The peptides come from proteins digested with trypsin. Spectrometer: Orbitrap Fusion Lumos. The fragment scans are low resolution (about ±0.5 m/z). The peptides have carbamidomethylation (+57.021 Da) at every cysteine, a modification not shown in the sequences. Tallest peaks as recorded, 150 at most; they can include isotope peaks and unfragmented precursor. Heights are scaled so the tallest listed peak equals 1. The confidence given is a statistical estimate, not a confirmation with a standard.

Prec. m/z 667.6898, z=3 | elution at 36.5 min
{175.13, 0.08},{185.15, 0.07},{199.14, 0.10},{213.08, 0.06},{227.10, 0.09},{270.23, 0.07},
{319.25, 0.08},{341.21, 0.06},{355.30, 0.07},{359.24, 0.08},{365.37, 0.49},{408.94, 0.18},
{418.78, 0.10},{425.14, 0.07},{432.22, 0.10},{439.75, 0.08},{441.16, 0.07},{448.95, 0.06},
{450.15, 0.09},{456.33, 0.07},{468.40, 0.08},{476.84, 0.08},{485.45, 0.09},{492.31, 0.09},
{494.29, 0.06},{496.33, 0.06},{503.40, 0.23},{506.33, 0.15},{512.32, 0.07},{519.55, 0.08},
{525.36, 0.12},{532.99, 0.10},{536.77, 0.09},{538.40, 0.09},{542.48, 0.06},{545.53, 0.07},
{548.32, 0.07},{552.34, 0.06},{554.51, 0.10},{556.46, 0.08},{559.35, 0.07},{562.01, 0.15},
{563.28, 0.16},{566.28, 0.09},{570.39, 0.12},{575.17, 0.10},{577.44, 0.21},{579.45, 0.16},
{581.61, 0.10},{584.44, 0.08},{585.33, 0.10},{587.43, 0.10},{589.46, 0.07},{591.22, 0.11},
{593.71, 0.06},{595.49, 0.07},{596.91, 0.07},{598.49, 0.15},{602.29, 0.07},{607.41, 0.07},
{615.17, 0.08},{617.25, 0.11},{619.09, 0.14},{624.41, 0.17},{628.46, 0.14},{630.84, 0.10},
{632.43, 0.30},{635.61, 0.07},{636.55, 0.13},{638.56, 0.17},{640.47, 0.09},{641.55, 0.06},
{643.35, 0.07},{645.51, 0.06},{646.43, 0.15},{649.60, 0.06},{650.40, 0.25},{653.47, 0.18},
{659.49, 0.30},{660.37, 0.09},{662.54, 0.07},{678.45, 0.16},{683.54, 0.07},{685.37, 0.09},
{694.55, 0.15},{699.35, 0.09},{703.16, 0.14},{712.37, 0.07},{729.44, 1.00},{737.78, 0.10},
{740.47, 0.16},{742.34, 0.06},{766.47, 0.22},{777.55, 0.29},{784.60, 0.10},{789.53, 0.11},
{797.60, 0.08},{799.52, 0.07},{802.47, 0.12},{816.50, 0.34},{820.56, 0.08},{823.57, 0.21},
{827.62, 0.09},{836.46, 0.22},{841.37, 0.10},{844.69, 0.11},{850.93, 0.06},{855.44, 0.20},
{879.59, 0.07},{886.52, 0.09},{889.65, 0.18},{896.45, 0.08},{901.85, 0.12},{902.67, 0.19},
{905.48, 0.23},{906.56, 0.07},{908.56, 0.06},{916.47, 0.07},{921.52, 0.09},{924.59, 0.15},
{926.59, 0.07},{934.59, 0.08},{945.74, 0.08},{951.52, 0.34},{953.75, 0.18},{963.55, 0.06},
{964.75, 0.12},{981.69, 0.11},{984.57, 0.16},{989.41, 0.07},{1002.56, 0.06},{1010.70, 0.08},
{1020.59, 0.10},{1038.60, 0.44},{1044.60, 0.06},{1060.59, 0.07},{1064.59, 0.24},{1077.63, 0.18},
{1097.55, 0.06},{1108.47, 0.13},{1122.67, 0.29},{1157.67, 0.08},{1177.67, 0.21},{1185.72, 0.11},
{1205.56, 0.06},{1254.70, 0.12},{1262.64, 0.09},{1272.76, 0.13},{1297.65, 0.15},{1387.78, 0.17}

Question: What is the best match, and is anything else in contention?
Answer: IGAIHSVVFGGFSPEALSGR [0.99]

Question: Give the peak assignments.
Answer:
y1+ 175.13
y3+ 319.25
y4+ 432.22
y5+ 503.40
y6+ 632.43
y7+ 729.44
y7++ 365.37
y8+ 816.50
y8++ 408.94
y9+ 963.55
y10+ 1020.59
y11+ 1077.63
y13++ 662.54
b4+ 355.30
b5+ 492.31
b6+ 579.45
b7+ 678.45
b8+ 777.55
b9+ 924.59
b10+ 981.69
b11+ 1038.60
b12+ 1185.72
b13+ 1272.76
b14++ 685.37
y10-H2O+ 1002.56
y11-NH3+ 1060.59
b13-H2O+ 1254.70